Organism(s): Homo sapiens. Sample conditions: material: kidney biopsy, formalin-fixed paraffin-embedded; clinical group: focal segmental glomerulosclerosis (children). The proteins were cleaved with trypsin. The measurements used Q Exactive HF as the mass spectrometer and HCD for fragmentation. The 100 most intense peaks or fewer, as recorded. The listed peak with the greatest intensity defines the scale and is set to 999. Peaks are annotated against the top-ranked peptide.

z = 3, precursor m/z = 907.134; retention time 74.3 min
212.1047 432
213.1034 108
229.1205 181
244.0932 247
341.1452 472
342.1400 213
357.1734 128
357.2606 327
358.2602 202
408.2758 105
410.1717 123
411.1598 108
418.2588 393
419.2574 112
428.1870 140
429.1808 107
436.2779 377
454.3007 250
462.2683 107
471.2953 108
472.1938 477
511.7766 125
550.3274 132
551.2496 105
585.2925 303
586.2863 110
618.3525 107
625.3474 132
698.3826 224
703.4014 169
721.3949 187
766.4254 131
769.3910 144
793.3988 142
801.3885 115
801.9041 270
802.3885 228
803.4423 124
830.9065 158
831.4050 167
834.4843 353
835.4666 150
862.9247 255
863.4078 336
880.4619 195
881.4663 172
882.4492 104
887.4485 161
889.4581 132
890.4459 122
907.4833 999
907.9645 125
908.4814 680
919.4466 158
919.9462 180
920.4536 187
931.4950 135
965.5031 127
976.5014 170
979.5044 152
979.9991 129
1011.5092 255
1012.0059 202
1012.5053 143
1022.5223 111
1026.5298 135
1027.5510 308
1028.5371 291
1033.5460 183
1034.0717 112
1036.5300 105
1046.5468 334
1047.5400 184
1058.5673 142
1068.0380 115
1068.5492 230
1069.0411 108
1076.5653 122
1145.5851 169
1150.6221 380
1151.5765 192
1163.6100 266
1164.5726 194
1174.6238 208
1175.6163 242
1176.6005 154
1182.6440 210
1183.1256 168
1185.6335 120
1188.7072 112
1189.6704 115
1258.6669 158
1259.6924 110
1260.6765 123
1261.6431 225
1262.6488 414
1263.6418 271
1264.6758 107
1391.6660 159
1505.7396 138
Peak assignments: b2 (229.1205), b3 (357.1734), y4 (462.2683), b5 (585.2925), b6 (698.3826), y15-64(2+) (830.9065), y15-64(2+) iso1 (831.4050), y15(2+) (862.9247), y16-64(2+) (887.4485), y16(2+) (919.4466), y16(2+) iso1 (919.9462), y16(2+) iso2 (920.4536), y18(2+) (1011.5092), y18(2+) iso1 (1012.0059), y18(2+) iso2 (1012.5053), y9-18 (1058.5673), y19(2+) (1068.0380), y9 (1076.5653), y10-18 (1145.5851), y10 (1163.6100), y11-18 (1258.6669)
Potential peptides:
- [+27.9949]-SLQDIIAILGM[+15.9949]DELSEEDKLTVSR (low)
Neutral mass: 2718.380 Da